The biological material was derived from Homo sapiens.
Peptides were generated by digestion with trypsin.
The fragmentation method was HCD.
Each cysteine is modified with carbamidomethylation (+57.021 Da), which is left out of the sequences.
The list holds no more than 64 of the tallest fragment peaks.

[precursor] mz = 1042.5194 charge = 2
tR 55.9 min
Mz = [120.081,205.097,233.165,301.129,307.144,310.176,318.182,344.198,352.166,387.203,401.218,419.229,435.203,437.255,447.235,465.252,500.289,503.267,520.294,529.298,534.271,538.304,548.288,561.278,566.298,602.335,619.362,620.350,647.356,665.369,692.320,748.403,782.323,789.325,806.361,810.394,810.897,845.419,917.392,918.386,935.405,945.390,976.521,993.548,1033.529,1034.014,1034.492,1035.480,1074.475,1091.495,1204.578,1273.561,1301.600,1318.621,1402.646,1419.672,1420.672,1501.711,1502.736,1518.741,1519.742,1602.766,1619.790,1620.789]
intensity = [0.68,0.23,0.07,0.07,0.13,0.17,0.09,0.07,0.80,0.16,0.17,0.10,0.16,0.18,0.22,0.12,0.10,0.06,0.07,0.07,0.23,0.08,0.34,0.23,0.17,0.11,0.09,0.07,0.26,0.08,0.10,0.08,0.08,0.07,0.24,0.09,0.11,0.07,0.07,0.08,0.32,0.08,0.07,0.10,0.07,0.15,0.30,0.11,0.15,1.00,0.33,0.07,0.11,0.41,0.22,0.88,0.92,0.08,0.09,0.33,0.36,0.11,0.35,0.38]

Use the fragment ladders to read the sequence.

Given a precursor m/z of 1042.5194 and a charge of 2+, the neutral mass equals 2083.024 Da.

y fragments, read from the C-terminus, starting with one water and one proton (19.018):
y2 310.176: +291.158 = a mass that would fit K + Y
y3 447.235: +137.059 = H
y4 561.278: +114.043 = N
y5 692.320: +131.042 = M
y6 806.361: +114.041 = N
y7 935.405: +129.044 = E
y? 1091.495: +156.090 = a mass that would fit R, or G + V
y? 1204.578: +113.083 = L/I
y? 1318.621: +114.043 = N
y? 1419.672: +101.051 = T
y? 1518.741: +99.069 = V
y? 1619.790: +101.049 = T
How far from the last y ion to MH+? 464.24 = a gap, left open

b series, read from the N-terminus, beginning at a proton (1.007):
b2 205.097: +204.090 = a mass that would fit F + G
b3 352.166: +147.069 = F
b4 465.252: +113.086 = L/I
b5 566.298: +101.046 = T
b6 665.369: +99.071 = V
b? 993.548: +328.179 = a gap, left open

From these steps alone: [204.090 Da]FLTVTNL[156.090 Da]ENMNH[291.158 Da]. Read L as L or I.

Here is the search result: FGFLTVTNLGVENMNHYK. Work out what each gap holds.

- FG: calculated 204.090, observed 204.090
- GV: calculated 156.090, observed 156.090
- YK: calculated 291.158, observed 291.158
Whole peptide: calculated 2083.020 Da, measured 2083.024.

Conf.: 0.99
Interpreted peaks: 1091.495 (y(9)+); 1420.672 (y(12)+ 13C); 1419.672 (y(12)+); 352.166 (b(3)+); 120.081 (immonium F); 1318.621 (y(11)+); 1620.789 (b(15)-NH3+); 1519.742 (y(13)+ 13C); 1619.790 (y(14)+); 548.288 (b(5)-H2O+); 1204.578 (y(10)+); 1518.741 (y(13)+); 935.405 (y(7)+); 647.356 (b(6)-H2O+); 806.361 (y(6)+); 561.278 (y(4)+); 205.097 (b(2)+); 1402.646 (y(12)-NH3+); 447.235 (y(3)+); 437.255 (a(4)+); 310.176 (y(2)+); 566.298 (b(5)+); 1034.014 (prec-NH3++); 1074.475 (y(9)-NH3+); 465.252 (b(4)+); 1602.766 (y(14)-NH3+); 1301.600 (y(11)-NH3+); 810.897 (y(14)++ 13C); 993.548 (b(9)+); 692.320 (y(5)+); 419.229 (int(GFLT)); 318.182 (int(GFL)); 810.394 (y(14)++); 538.304 (a(5)+); 1501.711 (y(13)-NH3+); 918.386 (y(7)-NH3+); 748.403 (b(7)-H2O+); 665.369 (b(6)+); 301.129 (int(HY)); 917.392 (y(7)-H2O+); 976.521 (b(9)-NH3+)